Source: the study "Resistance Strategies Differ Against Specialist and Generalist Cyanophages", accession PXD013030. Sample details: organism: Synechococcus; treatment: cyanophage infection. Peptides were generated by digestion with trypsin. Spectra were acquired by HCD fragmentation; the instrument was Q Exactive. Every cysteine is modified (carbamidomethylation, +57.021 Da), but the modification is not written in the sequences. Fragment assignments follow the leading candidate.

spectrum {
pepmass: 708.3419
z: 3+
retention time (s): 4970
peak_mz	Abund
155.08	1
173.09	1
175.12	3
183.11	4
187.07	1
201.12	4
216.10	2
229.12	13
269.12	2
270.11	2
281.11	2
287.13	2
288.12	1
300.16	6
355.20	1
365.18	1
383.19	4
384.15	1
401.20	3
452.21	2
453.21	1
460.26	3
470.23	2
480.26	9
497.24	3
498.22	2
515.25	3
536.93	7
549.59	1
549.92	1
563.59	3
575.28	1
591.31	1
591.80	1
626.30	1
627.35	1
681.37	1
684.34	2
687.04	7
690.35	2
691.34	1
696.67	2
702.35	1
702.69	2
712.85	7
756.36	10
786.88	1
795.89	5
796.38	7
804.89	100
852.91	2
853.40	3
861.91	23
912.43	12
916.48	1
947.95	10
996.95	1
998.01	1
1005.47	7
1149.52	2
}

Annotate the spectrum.
175.12,y1
460.26,y3
591.31,y9^2
684.34,y11^2
712.85,y12^2
804.89,y14^2
861.91,y15^2
912.43,y16^2
947.95,y17^2
1005.47,y18^2
229.12,b2
300.16,b3
401.20,b4
515.25,b5
287.13,y2-NH3
795.89,y14-H2O^2
796.38,y14-NH3^2
852.91,y15-H2O^2
853.40,y15-NH3^2
996.95,y18-NH3^2
383.19,b4-H2O
497.24,b5-H2O
498.22,b5-NH3
201.12,a2
155.08,int. AT-H2O
173.09,int. AT
187.07,int. DA
216.10,int. TN
270.11,int. DAT-H2O
288.12,int. DAT

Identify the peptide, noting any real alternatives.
{"LDATNPSGGEEQIHVDRER": "confident, 99%"}

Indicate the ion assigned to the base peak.
The ion y14^2 gives the peak at m/z 804.89; it corresponds to the last 14 residues (PSGGEEQIHVDRER), charge 2+.

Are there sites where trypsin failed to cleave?
Yes: after R17 (1 in all).

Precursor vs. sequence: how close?
Calculated m/z: 708.3419; error: 0.0 ppm.

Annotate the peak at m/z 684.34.
The peak at m/z 684.34 is assigned to y11^2, which represents the last 11 residues (GEEQIHVDRER), charge 2+.